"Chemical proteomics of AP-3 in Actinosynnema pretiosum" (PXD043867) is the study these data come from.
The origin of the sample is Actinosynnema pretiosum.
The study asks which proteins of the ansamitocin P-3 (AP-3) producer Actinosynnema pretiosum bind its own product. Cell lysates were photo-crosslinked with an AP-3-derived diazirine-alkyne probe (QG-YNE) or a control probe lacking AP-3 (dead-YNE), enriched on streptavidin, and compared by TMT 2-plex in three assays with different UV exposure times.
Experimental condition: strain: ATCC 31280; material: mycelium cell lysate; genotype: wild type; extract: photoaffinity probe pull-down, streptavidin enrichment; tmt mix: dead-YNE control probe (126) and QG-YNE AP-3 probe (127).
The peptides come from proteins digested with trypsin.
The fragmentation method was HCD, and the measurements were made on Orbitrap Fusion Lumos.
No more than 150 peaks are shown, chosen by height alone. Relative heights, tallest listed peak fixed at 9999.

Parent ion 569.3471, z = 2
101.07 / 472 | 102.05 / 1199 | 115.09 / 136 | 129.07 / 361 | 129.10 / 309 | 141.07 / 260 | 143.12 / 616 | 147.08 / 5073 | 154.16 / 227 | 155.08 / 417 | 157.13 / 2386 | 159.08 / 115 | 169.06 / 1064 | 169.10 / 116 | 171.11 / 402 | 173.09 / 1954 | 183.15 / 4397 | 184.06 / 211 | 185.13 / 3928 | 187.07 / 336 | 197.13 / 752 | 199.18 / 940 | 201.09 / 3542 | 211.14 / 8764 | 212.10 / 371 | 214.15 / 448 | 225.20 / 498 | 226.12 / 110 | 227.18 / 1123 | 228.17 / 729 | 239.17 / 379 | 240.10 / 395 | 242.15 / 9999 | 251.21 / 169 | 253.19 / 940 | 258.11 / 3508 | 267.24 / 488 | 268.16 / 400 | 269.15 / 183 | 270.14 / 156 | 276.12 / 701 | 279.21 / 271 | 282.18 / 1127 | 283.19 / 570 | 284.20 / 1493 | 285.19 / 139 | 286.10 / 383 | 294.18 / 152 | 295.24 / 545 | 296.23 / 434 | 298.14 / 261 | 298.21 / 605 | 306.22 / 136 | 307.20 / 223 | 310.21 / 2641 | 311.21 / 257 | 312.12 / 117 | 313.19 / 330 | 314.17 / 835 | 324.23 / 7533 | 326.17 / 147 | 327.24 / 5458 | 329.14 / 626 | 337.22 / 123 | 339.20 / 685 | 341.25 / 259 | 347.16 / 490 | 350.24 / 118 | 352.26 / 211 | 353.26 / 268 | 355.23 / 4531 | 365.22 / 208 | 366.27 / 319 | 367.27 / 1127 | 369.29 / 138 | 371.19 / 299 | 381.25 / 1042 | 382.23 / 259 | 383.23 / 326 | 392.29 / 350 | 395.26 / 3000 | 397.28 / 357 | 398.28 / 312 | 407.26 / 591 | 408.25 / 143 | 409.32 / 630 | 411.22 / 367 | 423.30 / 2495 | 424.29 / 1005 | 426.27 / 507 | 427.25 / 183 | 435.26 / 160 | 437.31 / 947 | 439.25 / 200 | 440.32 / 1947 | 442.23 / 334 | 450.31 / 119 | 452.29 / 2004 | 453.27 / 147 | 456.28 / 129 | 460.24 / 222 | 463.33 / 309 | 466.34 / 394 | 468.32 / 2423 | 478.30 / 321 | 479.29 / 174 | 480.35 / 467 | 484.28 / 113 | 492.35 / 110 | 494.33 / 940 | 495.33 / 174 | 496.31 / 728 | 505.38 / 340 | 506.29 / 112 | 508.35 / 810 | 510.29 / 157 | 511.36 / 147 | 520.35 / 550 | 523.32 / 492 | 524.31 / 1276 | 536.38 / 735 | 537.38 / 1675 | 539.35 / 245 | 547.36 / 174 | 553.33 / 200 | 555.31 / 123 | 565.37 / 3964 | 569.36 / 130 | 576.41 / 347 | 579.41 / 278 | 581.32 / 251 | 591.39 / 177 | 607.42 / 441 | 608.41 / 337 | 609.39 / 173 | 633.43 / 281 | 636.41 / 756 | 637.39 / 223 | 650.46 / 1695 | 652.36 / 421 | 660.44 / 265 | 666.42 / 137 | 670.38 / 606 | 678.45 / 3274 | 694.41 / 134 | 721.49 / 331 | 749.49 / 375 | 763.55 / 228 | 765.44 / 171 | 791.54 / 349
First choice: LAGLLPLLAEGA
Probability: 99%
Molecular formula: C53H92N12O15 | Precursor error: -0.8 ppm | Bonds covered: 9 of 11 | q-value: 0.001 | From protein: SRPBCC domain-containing protein (KCV87_25035, A0AA45L3E4) | Protein positions: 175-186 | Neutral mass: 1136.680 Da
Fragment matches:
147.08: y2
276.12: y3
347.16: y4
460.24: y5
670.38: y7
185.13: b2
242.15: b3
355.23: b4
468.32: b5
565.37: b6
678.45: b7
791.54: b8
129.07: y2-18
258.11: y3-18
329.14: y4-18
442.23: y5-18
555.31: y6-18
652.36: y7-18
765.44: y8-18
337.22: b4-18
450.31: b5-18
547.36: b6-18
660.44: b7-18
157.13: a2
214.15: a3
327.24: a4
440.32: a5
537.38: a6
650.46: a7
763.55: a8
284.20: internal GLL
298.21: internal LLA
314.17: internal LAE
324.23: internal LLP
371.19: internal LAEG
381.25: internal GLLP
427.25: internal LLAE
437.31: internal LLPL
524.31: internal PLLAE
102.05: immonium E